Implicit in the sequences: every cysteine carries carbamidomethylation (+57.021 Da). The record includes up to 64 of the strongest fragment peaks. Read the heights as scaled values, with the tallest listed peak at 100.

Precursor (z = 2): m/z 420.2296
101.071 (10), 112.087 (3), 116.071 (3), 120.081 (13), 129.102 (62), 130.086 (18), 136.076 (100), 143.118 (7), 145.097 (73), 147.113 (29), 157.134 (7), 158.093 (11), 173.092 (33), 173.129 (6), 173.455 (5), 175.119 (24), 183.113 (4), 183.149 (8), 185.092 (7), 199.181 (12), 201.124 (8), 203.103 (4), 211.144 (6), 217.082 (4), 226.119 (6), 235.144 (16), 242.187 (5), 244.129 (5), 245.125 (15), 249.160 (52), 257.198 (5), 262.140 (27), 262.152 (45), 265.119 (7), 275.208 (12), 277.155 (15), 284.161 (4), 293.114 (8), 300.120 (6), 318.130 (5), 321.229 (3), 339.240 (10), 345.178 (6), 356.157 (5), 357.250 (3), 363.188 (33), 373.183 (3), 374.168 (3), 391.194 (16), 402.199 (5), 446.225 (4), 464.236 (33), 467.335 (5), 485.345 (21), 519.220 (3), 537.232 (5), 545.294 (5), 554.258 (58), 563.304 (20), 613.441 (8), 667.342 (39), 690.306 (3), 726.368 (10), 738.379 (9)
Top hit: IYVTTDK (confident)
Molecular formula: C38H62N8O13; Error: +1.2 ppm; Protein's organism: Fusobacterium nucleatum; Stretches of unproven order: none
Explained peaks: imm. Y 136.076 | y1-H2O 129.102 | a2 249.160 | y4 464.236 | y3 363.188 | y1 147.113 | y2 262.140 | y5 563.304 | y1-NH3 130.086 | b2 277.155 | y6 726.368 | TTD-H2O internal 300.120 | y3-H2O 345.178 | TTD internal 318.130 | y2-H2O 244.129 | y5-H2O 545.294 | y4-H2O 446.225
Probably co-isolated: TAIYESR [z=2] - b2 173.092 | y1 175.119 | y2 262.152 | y3 391.194 | y4 554.258 | y5 667.342 | y6 738.379

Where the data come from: Biological source: Fusobacterium nucleatum subsp. nucleatum ATCC 23726. The sample: strain: ATCC 23726; material: cells; genome: NZ_CP028109.1. Cleavage enzyme: trypsin. Acquired on Orbitrap Fusion with HCD.